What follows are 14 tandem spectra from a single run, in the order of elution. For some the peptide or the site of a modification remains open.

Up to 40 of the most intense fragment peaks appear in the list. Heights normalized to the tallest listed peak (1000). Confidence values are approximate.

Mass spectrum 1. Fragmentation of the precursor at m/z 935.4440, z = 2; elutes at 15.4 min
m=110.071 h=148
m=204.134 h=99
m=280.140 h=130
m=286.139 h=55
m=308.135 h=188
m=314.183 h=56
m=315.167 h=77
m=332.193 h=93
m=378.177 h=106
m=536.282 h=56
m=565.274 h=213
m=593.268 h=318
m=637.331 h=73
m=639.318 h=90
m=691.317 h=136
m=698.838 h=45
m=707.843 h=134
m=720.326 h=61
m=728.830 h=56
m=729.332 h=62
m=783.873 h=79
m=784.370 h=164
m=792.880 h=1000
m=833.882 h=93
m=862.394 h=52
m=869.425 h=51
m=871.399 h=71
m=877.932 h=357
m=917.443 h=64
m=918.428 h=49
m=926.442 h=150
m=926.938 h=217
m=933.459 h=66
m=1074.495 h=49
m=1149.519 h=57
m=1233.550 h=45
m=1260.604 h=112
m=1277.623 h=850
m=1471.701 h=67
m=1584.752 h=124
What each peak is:
mz,ion
792.880,y15²⁺
1277.623,y12
877.932,y17²⁺
593.268,b6
926.938,prec-NH3²⁺
565.274,a6
308.135,internal-P(+15.99)GH
784.370,y15-NH3²⁺
926.442,prec-H2O²⁺
110.071,immonium H
707.843,y13²⁺
1584.752,y15
1260.604,y12-NH3
204.134,y2
332.193,y3
833.882,b16²⁺
639.318,y12²⁺
783.873,y15-H2O²⁺
315.167,y3-NH3
637.331,y6
1471.701,y14
536.282,y5
314.183,y3-H2O
286.139,b3
862.394,b17²⁺
869.425,y17-NH3²⁺
1233.550,b12
698.838,y13-H2O²⁺
Candidate peptides:
1) DGLP(+15.99)GHP(+15.99)GQRGETGFQGK, 0.75
Precursor neutral mass: 1868.873 Da

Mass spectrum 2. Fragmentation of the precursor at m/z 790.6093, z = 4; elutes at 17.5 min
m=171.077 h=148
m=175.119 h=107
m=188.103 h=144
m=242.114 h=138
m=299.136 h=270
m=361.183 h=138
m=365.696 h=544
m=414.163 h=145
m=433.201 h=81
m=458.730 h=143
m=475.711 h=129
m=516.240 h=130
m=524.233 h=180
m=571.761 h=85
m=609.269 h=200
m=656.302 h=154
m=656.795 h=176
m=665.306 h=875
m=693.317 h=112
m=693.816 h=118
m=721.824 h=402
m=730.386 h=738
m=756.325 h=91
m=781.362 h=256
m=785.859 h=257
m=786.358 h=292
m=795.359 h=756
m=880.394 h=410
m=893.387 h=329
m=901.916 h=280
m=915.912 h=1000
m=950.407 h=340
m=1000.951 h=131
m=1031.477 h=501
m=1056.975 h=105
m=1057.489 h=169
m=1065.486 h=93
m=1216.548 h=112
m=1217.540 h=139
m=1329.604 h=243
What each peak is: nothing assigned
Candidate peptides: unknown
Precursor neutral mass: 3158.408 Da

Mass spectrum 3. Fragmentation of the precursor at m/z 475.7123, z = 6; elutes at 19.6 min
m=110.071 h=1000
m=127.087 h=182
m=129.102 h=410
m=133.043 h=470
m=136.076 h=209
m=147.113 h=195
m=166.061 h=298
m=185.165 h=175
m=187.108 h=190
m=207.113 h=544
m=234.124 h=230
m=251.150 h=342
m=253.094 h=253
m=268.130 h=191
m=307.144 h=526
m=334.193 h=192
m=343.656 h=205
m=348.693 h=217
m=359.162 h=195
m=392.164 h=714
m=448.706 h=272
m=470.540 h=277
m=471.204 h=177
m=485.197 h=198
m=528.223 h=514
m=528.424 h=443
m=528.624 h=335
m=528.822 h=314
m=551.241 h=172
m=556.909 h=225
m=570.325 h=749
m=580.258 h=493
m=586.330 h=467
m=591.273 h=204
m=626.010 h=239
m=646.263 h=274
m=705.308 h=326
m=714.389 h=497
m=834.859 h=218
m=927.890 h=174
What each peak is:
mz,ion
110.071,immonium H
307.144,y2
580.258,y4
133.043,immonium C(cam)
129.102,y1-H2O
705.308,y11²⁺
470.540,y11³⁺
556.909,y13³⁺
834.859,y13²⁺
136.076,immonium Y
591.273,b10²⁺
147.113,y1
359.162,y5²⁺
185.165,a2
927.890,y15²⁺
Candidate peptides:
1) VIHDVC(+57.02)RN(+0.98)GEC(+57.02)VNDRGSYHC(+57.02)IC(+57.02)K, 0.80
Precursor neutral mass: 2848.230 Da

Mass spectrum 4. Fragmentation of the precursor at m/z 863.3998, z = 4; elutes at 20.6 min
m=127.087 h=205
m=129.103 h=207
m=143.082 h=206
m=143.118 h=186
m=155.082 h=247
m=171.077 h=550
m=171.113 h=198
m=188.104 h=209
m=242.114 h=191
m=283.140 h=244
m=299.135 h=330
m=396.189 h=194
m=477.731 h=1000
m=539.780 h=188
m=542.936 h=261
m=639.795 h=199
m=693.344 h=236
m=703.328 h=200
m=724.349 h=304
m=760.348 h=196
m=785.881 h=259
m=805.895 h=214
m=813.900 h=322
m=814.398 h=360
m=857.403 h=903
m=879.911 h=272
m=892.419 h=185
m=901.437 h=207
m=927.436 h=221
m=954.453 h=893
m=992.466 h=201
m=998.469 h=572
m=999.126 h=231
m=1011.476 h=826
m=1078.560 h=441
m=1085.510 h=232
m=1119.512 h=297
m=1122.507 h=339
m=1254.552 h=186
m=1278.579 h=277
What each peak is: nothing assigned
Candidate peptides: no confident match
Precursor neutral mass: 3449.570 Da

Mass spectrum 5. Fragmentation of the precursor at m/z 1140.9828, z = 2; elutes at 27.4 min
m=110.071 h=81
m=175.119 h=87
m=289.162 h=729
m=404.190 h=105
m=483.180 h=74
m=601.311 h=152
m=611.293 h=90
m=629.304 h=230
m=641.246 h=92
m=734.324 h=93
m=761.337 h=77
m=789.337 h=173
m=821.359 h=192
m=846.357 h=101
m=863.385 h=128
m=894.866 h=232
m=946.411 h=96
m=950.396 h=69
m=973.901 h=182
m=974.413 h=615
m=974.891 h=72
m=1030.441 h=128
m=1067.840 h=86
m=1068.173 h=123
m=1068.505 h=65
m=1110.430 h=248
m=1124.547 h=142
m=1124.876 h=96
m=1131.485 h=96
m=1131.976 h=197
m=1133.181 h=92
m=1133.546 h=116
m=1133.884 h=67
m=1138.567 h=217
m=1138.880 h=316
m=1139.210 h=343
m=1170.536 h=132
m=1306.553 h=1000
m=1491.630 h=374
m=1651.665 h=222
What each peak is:
mz,ion
1306.553,y12
289.162,y3
974.413,b9
1491.630,y14
1110.430,y10
894.866,y16²⁺
629.304,b6
1651.665,y15
1131.976,prec-NH3²⁺
821.359,y8
973.901,y18²⁺
789.337,b7
601.311,a6
1170.536,b11
1030.441,y19²⁺
404.190,y4
846.357,b8
1131.485,prec-H2O²⁺
734.324,y7
611.293,b6-H2O
175.119,y1
110.071,immonium H
761.337,a7
483.180,internal-HC(+57.02)GQ
950.396,y9
Candidate peptides:
1) GYIGTHC(+57.02)GQPVC(+57.02)ESGC(+57.02)LN(+0.98)GGR selected as M+1, 0.90
Modified residues: carbamidomethylation on C7, carbamidomethylation on C12, carbamidomethylation on C16 and deamidation on N18
Explained intensity: 73%
Protein's organism: Mus musculus
Precursor neutral mass: 2279.951 Da (M+1 peak)

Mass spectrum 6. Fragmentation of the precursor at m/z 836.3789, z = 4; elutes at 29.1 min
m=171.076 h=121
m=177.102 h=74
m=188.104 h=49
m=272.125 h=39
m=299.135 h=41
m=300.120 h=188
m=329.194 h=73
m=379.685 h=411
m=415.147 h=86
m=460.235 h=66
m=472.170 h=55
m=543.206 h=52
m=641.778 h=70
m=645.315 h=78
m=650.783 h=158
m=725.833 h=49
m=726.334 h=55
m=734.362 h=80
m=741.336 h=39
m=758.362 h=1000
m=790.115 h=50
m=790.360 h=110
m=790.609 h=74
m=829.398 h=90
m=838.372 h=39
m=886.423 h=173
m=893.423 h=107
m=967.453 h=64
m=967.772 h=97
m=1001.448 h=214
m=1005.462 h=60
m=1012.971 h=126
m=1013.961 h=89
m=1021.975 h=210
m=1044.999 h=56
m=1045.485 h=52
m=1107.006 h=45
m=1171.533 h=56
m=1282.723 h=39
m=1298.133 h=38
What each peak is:
mz,ion
1001.448,y10
1021.975,b23²⁺
300.120,internal-P(+15.99)GE
650.783,y13²⁺
1012.971,b23-H2O²⁺
329.194,y3
641.778,y13-H2O²⁺
460.235,y4
1005.462,b33³⁺
1171.533,b26²⁺
726.334,y7-NH3
1045.485,b11
1107.006,b25²⁺
Candidate peptides:
1) GYPGLDGAKGEAGAPGVKGESGSP(+15.99)GENGSP(+15.99)GP(+15.99)MGPR, 0.30
Precursor neutral mass: 3341.486 Da

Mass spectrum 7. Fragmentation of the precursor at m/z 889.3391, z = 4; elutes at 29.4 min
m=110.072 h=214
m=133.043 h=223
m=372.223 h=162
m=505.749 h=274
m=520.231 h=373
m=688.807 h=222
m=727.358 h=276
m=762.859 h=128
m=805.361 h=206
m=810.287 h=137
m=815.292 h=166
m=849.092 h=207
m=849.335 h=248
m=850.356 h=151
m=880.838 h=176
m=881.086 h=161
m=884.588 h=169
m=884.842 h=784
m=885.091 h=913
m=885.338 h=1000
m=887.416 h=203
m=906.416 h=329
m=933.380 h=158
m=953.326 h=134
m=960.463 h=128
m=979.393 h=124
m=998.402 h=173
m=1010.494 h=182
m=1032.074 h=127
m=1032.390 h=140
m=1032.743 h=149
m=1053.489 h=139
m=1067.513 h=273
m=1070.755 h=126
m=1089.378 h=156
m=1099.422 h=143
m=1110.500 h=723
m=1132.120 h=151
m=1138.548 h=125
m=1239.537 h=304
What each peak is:
mz,ion
885.338,prec-NH3⁴⁺+i
885.091,prec-NH3⁴⁺
884.842,prec-H2O⁴⁺
1110.500,y10
520.231,y4
906.416,y8
1239.537,y11
849.335,y29⁴⁺
133.043,a1
688.807,y12²⁺
110.072,immonium H
805.361,y7
998.402,y17²⁺
933.380,y24³⁺
1132.120,y29³⁺
1032.390,y26³⁺
1053.489,y9
953.326,b16²⁺
1070.755,y27³⁺
Candidate peptides:
1) C(+57.02)PSDC(+57.02)HGQGRC(+57.02)EDGQ(+0.98)C(+57.02)IC(+57.02)HEGFTGLDC(+57.02)GQR, 0.55
2) C(+57.02)PSDC(+57.02)HGQ(+0.98)GRC(+57.02)EDGQC(+57.02)IC(+57.02)HEGFTGLDC(+57.02)GQR, 0.20
3) C(+57.02)PSDC(+57.02)HGQGRC(+57.02)EDGQC(+57.02)IC(+57.02)HEGFTGLDC(+57.02)GQR selected as M+1, 0.05
Protein's organism: Mus musculus
Precursor neutral mass: 3553.327 Da

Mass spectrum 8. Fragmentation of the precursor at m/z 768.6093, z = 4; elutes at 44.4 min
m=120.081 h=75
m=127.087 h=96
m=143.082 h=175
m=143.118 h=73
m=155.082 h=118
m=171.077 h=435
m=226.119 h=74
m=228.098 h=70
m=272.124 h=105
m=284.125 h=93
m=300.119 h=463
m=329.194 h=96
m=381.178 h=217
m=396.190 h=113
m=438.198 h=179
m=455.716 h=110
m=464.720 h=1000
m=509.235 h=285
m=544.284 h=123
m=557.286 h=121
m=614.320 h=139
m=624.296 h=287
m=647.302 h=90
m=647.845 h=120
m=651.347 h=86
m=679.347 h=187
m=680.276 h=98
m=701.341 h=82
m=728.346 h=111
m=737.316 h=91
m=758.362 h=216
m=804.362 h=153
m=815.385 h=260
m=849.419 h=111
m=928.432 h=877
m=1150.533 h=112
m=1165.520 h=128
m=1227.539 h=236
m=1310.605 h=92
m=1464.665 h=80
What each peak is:
mz,ion
300.119,internal-P(+15.99)GE
171.077,b2
509.235,b6
381.178,internal-P(+15.99)P(+15.99)GP
438.198,b5
143.082,a2
557.286,y5
396.190,internal-P(+15.99)GPAG
329.194,y3
284.125,b3
701.341,y7
120.081,immonium F
226.119,internal-GPA
Candidate peptides:
1) GP(+15.99)P(+15.99)GPAGAPGPQGFQGNP(+15.99)GEP(+15.99)GEPGVSGPMGPR, 0.15
2) GP(+15.99)P(+15.99)GPAGAPGPQGFQGNP(+15.99)GEPGEP(+15.99)GVSGPMGPR, 0.15
3) GP(+15.99)P(+15.99)GPAGAP(+15.99)GPQGFQGNP(+15.99)GEPGEPGVSGPMGPR, 0.10
The site of the modification is ambiguous.
Precursor neutral mass: 3070.408 Da

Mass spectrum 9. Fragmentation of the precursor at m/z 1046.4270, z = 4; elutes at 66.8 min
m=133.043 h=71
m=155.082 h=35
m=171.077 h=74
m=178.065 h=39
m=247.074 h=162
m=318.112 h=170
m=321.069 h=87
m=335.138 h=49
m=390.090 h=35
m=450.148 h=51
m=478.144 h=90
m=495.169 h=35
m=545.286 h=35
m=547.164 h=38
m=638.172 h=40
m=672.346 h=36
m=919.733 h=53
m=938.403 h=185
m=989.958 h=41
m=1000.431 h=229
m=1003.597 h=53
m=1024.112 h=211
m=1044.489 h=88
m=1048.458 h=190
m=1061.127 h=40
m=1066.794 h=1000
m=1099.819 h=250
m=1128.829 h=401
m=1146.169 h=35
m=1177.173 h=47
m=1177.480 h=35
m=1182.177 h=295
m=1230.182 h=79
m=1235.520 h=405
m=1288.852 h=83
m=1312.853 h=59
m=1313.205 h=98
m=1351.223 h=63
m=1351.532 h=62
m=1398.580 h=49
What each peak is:
mz,ion
1066.794,y26³⁺
1235.520,y30³⁺
1128.829,y28³⁺
1182.177,y29³⁺
1099.819,y27³⁺
1000.431,y23³⁺
1024.112,y24³⁺
938.403,y22³⁺
318.112,b3
247.074,b2
478.144,b4
321.069,internal-C(+57.02)C(+57.02)
1288.852,y31³⁺
133.043,immonium C(cam)
450.148,a4
1398.580,y22-NH3²⁺
989.958,y15²⁺
638.172,b5
545.286,y4
Candidate peptides:
1) MDAC(+57.02)C(+57.02)C(+57.02)SVGAAWGTEEC(+57.02)EEC(+57.02)PLRNSREYEELC(+57.02)PR selected as M+1, 0.90
Modified residues: carbamidomethylation on C4, carbamidomethylation on C5, carbamidomethylation on C6, carbamidomethylation on C17, carbamidomethylation on C20 and carbamidomethylation on C32
Explained intensity: 76%
Protein's organism: Mus musculus
Precursor neutral mass: 4181.679 Da (M+1 peak)

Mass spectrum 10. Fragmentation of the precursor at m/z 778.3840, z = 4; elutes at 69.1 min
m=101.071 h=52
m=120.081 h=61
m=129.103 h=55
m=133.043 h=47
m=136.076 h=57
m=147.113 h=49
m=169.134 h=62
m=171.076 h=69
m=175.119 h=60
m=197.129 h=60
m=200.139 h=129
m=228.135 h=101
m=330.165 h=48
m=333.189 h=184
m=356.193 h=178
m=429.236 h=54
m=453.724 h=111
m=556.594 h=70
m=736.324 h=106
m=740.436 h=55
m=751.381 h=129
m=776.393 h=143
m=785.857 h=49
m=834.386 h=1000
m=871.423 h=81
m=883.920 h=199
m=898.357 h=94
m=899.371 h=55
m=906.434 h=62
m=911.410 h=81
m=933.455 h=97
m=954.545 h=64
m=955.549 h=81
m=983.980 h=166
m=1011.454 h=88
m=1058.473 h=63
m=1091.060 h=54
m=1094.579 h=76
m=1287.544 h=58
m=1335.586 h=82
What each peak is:
mz,ion
834.386,y16²⁺
883.920,y17²⁺
333.189,y3
356.193,b3
983.980,y19²⁺
200.139,a2
453.724,y9²⁺
736.324,y14²⁺
228.135,b2
933.455,y18²⁺
556.594,y16³⁺
906.434,y9
169.134,internal-VP-CO
175.119,y1
197.129,internal-VP
136.076,immonium Y
101.071,immonium Q
785.857,y15²⁺
Candidate peptides:
1) NLQPDTPYTITVVPVYTEGDGGRTSDTGR selected as M+1, 0.90
Modified residues: none
Explained intensity: 63%
Protein's organism: Mus musculus
Precursor neutral mass: 3109.507 Da (M+1 peak)

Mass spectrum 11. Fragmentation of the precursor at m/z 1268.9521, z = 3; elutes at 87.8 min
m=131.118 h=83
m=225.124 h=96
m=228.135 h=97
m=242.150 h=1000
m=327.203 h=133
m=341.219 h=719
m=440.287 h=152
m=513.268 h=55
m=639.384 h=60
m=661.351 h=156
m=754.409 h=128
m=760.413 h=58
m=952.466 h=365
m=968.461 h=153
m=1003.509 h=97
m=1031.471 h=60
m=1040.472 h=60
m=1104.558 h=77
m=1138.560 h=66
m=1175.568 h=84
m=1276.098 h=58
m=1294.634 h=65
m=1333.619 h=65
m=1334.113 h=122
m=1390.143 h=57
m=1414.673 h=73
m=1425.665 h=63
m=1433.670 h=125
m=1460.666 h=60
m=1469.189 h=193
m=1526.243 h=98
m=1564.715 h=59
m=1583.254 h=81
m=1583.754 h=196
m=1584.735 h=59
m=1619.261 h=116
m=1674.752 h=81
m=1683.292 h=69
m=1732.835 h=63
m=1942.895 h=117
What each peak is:
mz,ion
242.150,b2
341.219,b3
1583.754,y30²⁺+i
1469.189,y28²⁺
661.351,y6
440.287,b4
327.203,internal-QVV
754.409,b7
1433.670,y27²⁺
1334.113,y25²⁺+i
1942.895,y18
228.135,internal-QV
1003.509,y10
225.124,b2-NH3
1583.254,y30²⁺
1104.558,y11
1414.673,y13
1333.619,y25²⁺
1460.666,y28-NH3²⁺
1040.472,y19²⁺
639.384,b6
1031.471,y19-H2O²⁺
1276.098,y24²⁺
760.413,y7
1390.143,y26²⁺
Candidate peptides:
1) LQVVQADIASIDSDAVVHPTNTDFYTGGEVGNTLEK selected as M+1, 0.40
Precursor neutral mass: 3803.834 Da (M+1 peak)

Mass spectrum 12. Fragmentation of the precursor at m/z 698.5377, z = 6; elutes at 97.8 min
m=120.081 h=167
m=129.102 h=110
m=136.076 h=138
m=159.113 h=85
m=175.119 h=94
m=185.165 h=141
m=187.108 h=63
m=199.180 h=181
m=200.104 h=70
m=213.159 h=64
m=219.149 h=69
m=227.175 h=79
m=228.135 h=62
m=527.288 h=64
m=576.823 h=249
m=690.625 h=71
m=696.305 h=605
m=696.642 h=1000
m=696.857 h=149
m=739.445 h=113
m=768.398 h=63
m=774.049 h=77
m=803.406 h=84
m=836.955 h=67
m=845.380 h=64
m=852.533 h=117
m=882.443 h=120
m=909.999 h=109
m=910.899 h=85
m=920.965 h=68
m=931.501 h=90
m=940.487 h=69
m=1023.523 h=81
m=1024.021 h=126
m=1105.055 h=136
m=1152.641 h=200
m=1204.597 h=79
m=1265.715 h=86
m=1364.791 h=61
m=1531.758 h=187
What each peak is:
mz,ion
576.823,b10²⁺
1152.641,b10
1531.758,y12
120.081,immonium F
185.165,a2
136.076,immonium Y
1105.055,y18²⁺
1024.021,y17²⁺+i
882.443,y7
852.533,b7
739.445,b6
175.119,y1
1265.715,b11
803.406,y20³⁺
1023.523,y17²⁺
1204.597,y20²⁺
213.159,b2
768.398,y6
1364.791,b12
Candidate peptides:
1) VIQRLEIGQDLVQVSVAQYADTVKPEFYLNSYTNKR selected as M+1, 0.80
2) VIQRLEIGQDLVQ(+0.98)VSVAQYADTVKPEFYLNSYTNKR, 0.10
The 1 Da shift has two readings: isotope or deamidation.
Protein's organism: Mus musculus
Precursor neutral mass: 4185.183 Da (M+1 peak)

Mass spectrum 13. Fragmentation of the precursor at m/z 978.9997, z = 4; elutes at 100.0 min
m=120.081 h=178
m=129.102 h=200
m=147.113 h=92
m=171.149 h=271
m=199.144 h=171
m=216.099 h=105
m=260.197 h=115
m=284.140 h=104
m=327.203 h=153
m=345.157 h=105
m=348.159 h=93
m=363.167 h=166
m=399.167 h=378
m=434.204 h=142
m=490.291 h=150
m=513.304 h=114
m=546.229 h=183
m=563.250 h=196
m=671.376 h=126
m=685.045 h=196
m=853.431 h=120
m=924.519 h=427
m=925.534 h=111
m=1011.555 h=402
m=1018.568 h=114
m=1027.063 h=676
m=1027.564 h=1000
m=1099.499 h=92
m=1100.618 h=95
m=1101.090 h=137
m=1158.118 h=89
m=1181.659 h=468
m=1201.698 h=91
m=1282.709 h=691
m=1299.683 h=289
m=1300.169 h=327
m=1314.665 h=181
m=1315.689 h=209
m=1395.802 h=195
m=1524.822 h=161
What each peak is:
mz,ion
1027.564,y18²⁺
399.167,internal-PWD
1300.169,y22²⁺
1299.683,y11-NH3
171.149,a2
129.102,y1-H2O
1314.665,b12
120.081,immonium F
199.144,b2
327.203,b3
490.291,y4
1101.090,y19²⁺
260.197,y2
147.113,y1
1201.698,y10
Candidate peptides:
1) VVQC(+57.02)SDLGLDKVPWDFPPDTTLLDLQN(+0.98)NKITEIK, 0.35
2) VVQC(+57.02)SDLGLDKVPWDFPPDTTLLDLQNN(+0.98)KITEIK, 0.35
3) VVQC(+57.02)SDLGLDKVPWDFPPDTTLLDLQ(+0.98)NNKITEIK, 0.15
The site of the modification is ambiguous.
Protein's organism: Mus musculus
Precursor neutral mass: 3911.970 Da

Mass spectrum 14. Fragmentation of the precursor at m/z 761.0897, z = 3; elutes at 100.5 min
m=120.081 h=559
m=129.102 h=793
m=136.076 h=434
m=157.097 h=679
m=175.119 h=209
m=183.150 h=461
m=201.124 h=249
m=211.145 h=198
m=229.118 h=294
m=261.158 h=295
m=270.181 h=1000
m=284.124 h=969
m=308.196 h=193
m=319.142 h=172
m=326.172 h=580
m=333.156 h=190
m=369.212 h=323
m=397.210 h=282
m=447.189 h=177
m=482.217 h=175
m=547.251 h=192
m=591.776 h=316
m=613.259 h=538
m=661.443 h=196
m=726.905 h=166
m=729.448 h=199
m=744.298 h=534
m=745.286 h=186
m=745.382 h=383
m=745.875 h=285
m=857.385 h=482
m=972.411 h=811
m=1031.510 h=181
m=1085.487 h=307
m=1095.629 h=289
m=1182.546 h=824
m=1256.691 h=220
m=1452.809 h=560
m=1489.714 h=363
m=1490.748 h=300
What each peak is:
mz,ion
270.181,b2
284.124,internal-PAD
129.102,a1
157.097,b1
326.172,internal-DIP
1452.809,y13
136.076,immonium Y
261.158,y2
397.210,internal-PADI
1256.691,y11
729.448,y6
447.189,internal-YPAD
726.905,y13²⁺
Candidate peptides:
1) (+43.01)-LLYPADIPVGNDQLLELLNK, 0.40
Precursor neutral mass: 2280.247 Da

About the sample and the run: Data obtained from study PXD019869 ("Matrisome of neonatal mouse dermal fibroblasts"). Taxon: Mus musculus. Digest: trypsin. Note that the instrument was LTQ Orbitrap Velos.